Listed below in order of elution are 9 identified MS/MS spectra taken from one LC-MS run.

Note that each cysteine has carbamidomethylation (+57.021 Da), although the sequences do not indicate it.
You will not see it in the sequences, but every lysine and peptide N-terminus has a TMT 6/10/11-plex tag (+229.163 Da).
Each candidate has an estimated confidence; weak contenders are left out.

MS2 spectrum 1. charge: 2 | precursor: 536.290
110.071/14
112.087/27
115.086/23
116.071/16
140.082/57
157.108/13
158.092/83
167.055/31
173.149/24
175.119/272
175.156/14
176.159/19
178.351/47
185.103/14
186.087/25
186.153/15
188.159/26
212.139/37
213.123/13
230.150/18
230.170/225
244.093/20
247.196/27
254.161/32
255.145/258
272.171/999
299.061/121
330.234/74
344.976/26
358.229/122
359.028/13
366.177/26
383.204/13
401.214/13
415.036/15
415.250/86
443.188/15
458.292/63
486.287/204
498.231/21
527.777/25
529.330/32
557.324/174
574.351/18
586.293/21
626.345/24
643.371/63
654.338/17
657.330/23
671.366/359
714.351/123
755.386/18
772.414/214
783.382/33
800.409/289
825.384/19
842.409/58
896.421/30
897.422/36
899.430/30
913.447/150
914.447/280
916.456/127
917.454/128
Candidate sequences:
1. QGAANEPR [secure]
Modifications: only the fixed ones | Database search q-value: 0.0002
Fragment annotation: 175.12 [y1], 272.17 [y2], 401.21 [y3], 586.29 [y5], 657.33 [y6], 714.35 [y7], 358.23 [b1], 415.25 [b2], 486.29 [b3], 557.32 [b4], 671.37 [b5], 800.41 [b6], 157.11 [y1-H2O], 158.09 [y1-NH3], 254.16 [y2-H2O], 255.15 [y2-NH3], 383.20 [y3-H2O], 498.23 [y4-NH3], 654.34 [b5-NH3], 783.38 [b6-NH3], 330.23 [a1], 458.29 [a3], 529.33 [a4], 643.37 [a5], 772.41 [a6], 527.78 [parent-NH3++], 186.09 [AN internal], 244.09 [NE internal], 112.09 [imm R-NH3], 230.17 [tag ion]

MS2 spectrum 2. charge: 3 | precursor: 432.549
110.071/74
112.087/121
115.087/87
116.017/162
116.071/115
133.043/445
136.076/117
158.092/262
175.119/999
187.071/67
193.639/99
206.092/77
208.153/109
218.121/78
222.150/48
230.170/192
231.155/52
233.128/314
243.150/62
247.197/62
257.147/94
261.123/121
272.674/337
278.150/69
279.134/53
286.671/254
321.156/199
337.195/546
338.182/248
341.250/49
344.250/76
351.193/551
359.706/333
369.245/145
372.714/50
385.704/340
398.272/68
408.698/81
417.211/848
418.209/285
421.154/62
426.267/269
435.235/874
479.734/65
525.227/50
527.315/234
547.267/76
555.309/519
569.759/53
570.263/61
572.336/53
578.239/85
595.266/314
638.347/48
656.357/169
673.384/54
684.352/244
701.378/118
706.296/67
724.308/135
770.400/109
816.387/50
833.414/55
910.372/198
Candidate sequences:
1. RGEECPYR [secure]
Modifications: only the fixed ones | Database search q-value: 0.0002
Fragment annotation: 175.12 [y1], 338.18 [y2], 435.24 [y3], 218.12 [y3++], 595.27 [y4], 724.31 [y5], 910.37 [y7], 193.64 [b1++], 222.15 [b2++], 572.34 [b3], 286.67 [b3++], 701.38 [b4], 351.19 [b4++], 479.73 [b6++], 158.09 [y1-NH3], 321.16 [y2-NH3], 418.21 [y3-NH3], 578.24 [y4-NH3], 706.30 [y5-H2O], 426.27 [b2-NH3], 555.31 [b3-NH3], 684.35 [b4-NH3], 673.38 [a4], 187.07 [GE internal], 233.13 [PY-CO internal], 261.12 [PY internal], 421.15 [CPY internal], 112.09 [imm R-NH3], 133.04 [imm C(cam)], 136.08 [imm Y], 230.17 [tag ion]

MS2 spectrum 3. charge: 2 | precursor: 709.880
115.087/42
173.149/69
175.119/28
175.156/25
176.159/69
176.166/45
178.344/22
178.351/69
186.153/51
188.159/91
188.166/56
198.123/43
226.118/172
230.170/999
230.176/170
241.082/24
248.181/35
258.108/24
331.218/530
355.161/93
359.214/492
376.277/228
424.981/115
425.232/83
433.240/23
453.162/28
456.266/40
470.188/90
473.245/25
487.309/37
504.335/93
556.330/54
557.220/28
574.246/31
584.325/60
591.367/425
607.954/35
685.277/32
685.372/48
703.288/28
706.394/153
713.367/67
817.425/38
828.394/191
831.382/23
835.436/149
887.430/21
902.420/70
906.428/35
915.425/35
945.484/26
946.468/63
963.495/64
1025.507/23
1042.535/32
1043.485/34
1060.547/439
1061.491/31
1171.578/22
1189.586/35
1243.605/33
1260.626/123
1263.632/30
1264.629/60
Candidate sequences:
1. EPQEDSQK [secure]
Modifications: only the fixed ones | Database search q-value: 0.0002
Fragment annotation: 376.28 [y1], 504.34 [y2], 591.37 [y3], 706.39 [y4], 835.44 [y5], 963.50 [y6], 1060.55 [y7], 359.21 [b1], 456.27 [b2], 584.33 [b3], 713.37 [b4], 828.39 [b5], 915.43 [b6], 1043.49 [b7], 487.31 [y2-NH3], 817.43 [y5-H2O], 945.48 [y6-H2O], 946.47 [y6-NH3], 473.25 [y6-H2O++], 1042.54 [y7-H2O], 331.22 [a1], 556.33 [a3], 685.37 [a4], 887.43 [a6], 198.12 [PQ-CO internal], 226.12 [PQ internal], 258.11 [QE internal], 355.16 [PQE internal], 470.19 [PQED internal], 557.22 [PQEDS internal], 685.28 [PQEDSQ internal], 230.17 [tag ion]

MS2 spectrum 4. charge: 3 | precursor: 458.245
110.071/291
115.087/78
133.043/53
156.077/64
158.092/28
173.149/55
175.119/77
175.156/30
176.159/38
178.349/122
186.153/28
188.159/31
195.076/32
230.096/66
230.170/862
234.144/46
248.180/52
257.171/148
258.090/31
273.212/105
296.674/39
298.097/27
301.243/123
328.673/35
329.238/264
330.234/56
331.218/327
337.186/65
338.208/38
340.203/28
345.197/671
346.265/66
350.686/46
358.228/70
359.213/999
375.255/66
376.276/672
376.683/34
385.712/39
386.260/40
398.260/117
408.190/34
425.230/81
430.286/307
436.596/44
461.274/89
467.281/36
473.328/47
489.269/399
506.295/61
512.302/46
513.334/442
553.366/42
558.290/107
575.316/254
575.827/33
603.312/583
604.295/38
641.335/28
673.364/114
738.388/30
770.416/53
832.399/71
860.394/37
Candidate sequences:
1. VCNPCHK [secure]
Modifications: only the fixed ones | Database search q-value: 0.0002
Fragment annotation: 376.28 [y1], 513.33 [y2], 257.17 [y2++], 673.36 [y3], 337.19 [y3++], 770.42 [y4], 385.71 [y4++], 329.24 [b1], 489.27 [b2], 603.31 [b3], 860.39 [b5], 328.67 [y3-NH3++], 301.24 [a1], 461.27 [a2], 575.32 [a3], 832.40 [a5], 110.07 [imm H], 133.04 [imm C(cam)], 230.17 [tag ion]

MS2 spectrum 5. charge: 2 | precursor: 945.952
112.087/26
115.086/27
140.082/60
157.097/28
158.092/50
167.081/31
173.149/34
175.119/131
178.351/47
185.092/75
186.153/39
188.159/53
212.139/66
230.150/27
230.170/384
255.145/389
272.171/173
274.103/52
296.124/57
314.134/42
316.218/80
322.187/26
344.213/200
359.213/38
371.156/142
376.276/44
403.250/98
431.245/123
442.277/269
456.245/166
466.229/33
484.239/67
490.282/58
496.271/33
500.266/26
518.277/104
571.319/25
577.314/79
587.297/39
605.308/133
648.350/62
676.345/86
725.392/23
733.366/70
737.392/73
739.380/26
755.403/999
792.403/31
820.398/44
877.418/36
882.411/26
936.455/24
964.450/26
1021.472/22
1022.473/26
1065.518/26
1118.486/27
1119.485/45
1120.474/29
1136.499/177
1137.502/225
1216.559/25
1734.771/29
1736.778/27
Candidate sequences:
1. NSSSAGSGSGDPSEGLPR [secure]
Modifications: only the fixed ones | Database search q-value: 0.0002
Fragment annotation: 175.12 [y1], 272.17 [y2], 442.28 [y4], 571.32 [y5], 755.40 [y7], 344.21 [b1], 431.25 [b2], 518.28 [b3], 605.31 [b4], 676.35 [b5], 733.37 [b6], 820.40 [b7], 877.42 [b8], 964.45 [b9], 1021.47 [b10], 1136.50 [b11], 158.09 [y1-NH3], 255.15 [y2-NH3], 737.39 [y7-H2O], 500.27 [b3-H2O], 587.30 [b4-H2O], 1118.49 [b11-H2O], 316.22 [a1], 403.25 [a2], 490.28 [a3], 577.31 [a4], 648.35 [a5], 792.40 [a7], 936.46 [a9], 157.10 [PS-CO internal], 167.08 [PS-H2O internal], 185.09 [PS internal], 274.10 [SEG internal], 296.12 [PSE-H2O internal], 314.13 [PSE internal], 371.16 [PSEG internal], 484.24 [PSEGL internal], 112.09 [imm R-NH3], 230.17 [tag ion], 1022.47 [b10 iso1], 1137.50 [b11 iso1]

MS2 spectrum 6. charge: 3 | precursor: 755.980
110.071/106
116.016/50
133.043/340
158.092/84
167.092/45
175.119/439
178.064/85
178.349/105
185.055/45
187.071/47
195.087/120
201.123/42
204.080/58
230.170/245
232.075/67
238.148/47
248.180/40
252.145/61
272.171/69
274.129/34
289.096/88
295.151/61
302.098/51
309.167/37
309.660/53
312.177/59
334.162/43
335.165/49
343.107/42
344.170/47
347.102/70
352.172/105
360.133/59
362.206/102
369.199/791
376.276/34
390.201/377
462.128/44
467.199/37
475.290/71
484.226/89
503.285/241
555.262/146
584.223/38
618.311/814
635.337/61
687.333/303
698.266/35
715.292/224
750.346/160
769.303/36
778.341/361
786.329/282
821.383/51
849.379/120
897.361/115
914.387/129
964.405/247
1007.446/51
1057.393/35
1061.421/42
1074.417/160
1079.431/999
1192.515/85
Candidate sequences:
1. CLDCADDLCQACADGHR [secure]
Modifications: only the fixed ones | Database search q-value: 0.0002
Fragment annotation: 175.12 [y1], 312.18 [y2], 369.20 [y3], 484.23 [y4], 555.26 [y5], 715.29 [y6], 786.33 [y7], 914.39 [y8], 1074.42 [y9], 390.20 [b1], 503.29 [b2], 618.31 [b3], 778.34 [b4], 849.38 [b5], 964.41 [b6], 1079.43 [b7], 1192.52 [b8], 158.09 [y1-NH3], 295.15 [y2-NH3], 352.17 [y3-NH3], 467.20 [y4-NH3], 698.27 [y6-NH3], 769.30 [y7-NH3], 897.36 [y8-NH3], 1057.39 [y9-NH3], 1061.42 [b7-H2O], 362.21 [a1], 475.29 [a2], 750.35 [a4], 821.38 [a5], 167.09 [GH-CO internal], 187.07 [AD internal], 195.09 [GH internal], 204.08 [CA-CO internal], 232.08 [CA internal], 289.10 [CQ internal], 302.10 [ADD internal], 347.10 [DCA internal], 360.13 [CQA internal], 462.13 [DCAD internal], 110.07 [imm H], 133.04 [imm C(cam)], 230.17 [tag ion]

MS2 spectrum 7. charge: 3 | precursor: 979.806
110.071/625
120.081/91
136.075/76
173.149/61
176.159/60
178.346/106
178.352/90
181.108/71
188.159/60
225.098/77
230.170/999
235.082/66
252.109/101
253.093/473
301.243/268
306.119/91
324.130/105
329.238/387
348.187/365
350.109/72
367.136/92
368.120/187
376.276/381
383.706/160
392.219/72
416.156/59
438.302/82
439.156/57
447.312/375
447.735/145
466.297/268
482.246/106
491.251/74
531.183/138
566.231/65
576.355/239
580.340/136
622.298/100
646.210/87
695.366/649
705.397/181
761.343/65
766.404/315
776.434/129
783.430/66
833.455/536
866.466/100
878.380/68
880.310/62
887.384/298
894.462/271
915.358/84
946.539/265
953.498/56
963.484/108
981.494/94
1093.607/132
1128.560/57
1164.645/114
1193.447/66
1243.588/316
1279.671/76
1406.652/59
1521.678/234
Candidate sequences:
1. VHNDAQSFDYDHDAFLGAEEAK [secure]
Modifications: only the fixed ones | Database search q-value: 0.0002
Fragment annotation: 376.28 [y1], 447.31 [y2], 576.36 [y3], 705.40 [y4], 776.43 [y5], 833.46 [y6], 946.54 [y7], 1093.61 [y8], 1164.65 [y9], 1279.67 [y10], 329.24 [b1], 466.30 [b2], 580.34 [b3], 695.37 [b4], 348.19 [b4++], 766.40 [b5], 383.71 [b5++], 894.46 [b6], 447.74 [b6++], 981.49 [b7], 491.25 [b7++], 1128.56 [b8], 1243.59 [b9], 622.30 [b9++], 1406.65 [b10], 1521.68 [b11], 761.34 [b11++], 887.38 [b13++], 963.48 [b7-H2O], 482.25 [b7-H2O++], 878.38 [b13-H2O++], 301.24 [a1], 438.30 [a2], 866.47 [a6], 953.50 [a7], 225.10 [DH-CO internal], 252.11 [HN internal], 253.09 [DH internal], 324.13 [HDA internal], 367.14 [HND internal], 368.12 [DHD internal], 416.16 [YDH internal], 439.16 [DHDA internal], 531.18 [DYDH internal], 110.07 [imm H], 120.08 [imm F], 136.08 [imm Y], 230.17 [tag ion]

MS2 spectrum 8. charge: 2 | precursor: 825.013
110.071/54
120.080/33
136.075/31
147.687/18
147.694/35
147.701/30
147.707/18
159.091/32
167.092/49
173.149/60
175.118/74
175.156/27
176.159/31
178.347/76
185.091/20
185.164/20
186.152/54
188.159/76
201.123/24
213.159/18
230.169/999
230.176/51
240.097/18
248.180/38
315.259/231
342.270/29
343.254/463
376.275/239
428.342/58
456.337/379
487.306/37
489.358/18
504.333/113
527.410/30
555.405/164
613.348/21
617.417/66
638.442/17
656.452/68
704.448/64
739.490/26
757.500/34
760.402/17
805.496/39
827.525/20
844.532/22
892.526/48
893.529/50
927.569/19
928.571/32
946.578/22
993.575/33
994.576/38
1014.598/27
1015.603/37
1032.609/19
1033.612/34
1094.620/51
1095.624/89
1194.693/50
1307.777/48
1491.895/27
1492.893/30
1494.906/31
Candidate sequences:
1. LLVTTSTSLQK [secure]
Modifications: only the fixed ones | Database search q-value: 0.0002
Fragment annotation: 376.28 [y1], 504.33 [y2], 617.42 [y3], 704.45 [y4], 805.50 [y5], 892.53 [y6], 993.58 [y7], 1094.62 [y8], 343.25 [b1], 456.34 [b2], 555.41 [b3], 656.45 [b4], 757.50 [b5], 844.53 [b6], 1032.61 [b8], 487.31 [y2-NH3], 638.44 [b4-H2O], 739.49 [b5-H2O], 927.57 [b7-H2O], 1014.60 [b8-H2O], 315.26 [a1], 428.34 [a2], 527.41 [a3], 185.16 [LV-CO internal], 201.12 [VT internal], 213.16 [LV internal], 230.17 [tag ion], 893.53 [y6 iso1], 994.58 [y7 iso1]

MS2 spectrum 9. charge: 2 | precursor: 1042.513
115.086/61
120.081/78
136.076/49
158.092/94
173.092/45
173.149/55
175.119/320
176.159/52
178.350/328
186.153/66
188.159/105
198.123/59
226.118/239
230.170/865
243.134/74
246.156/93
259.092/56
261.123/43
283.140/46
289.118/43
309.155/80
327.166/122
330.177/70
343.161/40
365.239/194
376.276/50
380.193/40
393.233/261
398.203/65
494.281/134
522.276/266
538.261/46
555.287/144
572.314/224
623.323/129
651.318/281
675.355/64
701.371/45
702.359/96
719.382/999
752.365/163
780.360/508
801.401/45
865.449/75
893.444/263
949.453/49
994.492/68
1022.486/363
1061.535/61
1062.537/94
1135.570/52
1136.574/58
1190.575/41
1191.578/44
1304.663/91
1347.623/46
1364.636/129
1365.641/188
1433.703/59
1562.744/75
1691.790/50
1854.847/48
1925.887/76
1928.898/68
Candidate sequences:
1. YEEELEINDFPQTAR as its M+1 isotope [probable]
Modifications: only the fixed ones
Fragment annotation: 175.12 [y1], 246.16 [y2], 572.31 [y5], 719.38 [y6], 1061.54 [y9], 1190.58 [y10], 393.23 [b1], 522.28 [b2], 651.32 [b3], 780.36 [b4], 893.44 [b5], 1022.49 [b6], 1135.57 [b7], 1364.64 [b9], 158.09 [y1-NH3], 330.18 [y3-NH3], 555.29 [y5-NH3], 701.37 [y6-H2O], 702.36 [y6-NH3], 1347.62 [b9-NH3], 365.24 [a1], 494.28 [a2], 623.32 [a3], 752.37 [a4], 865.45 [a5], 994.49 [a6], 173.09 [TA internal], 198.12 [PQ-CO internal], 226.12 [PQ internal], 243.13 [EL internal], 259.09 [EE internal], 309.16 [PQT-H2O internal], 327.17 [PQT internal], 343.16 [IND internal], 398.20 [PQTA internal], 120.08 [imm F], 136.08 [imm Y], 230.17 [tag ion], 1062.54 [y9 iso1], 1136.57 [b7 iso1], 1191.58 [y10 iso1], 1365.64 [b9 iso1]

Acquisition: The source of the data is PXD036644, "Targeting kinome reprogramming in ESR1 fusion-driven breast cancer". The study's record names Homo sapiens and Mus musculus. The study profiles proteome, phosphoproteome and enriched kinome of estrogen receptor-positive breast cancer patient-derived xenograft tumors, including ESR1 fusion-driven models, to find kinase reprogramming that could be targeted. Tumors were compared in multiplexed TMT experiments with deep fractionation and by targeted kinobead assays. Cryo-pulverized tumors lysed in 8M urea, LysC/trypsin digested, TMT11 labelled, high-pH RP fractionated (96 to 25 fractions); Fe-NTA phosphopeptide enrichment; Easy-nLC 1200 with Orbitrap Fusion Lumos, HCD. Recorded for this sample: material: patient-derived xenograft tumor; clinical group: ER-positive breast cancer; fraction: 05. The peptides come from proteins digested with trypsin. Fragmentation was done with HCD.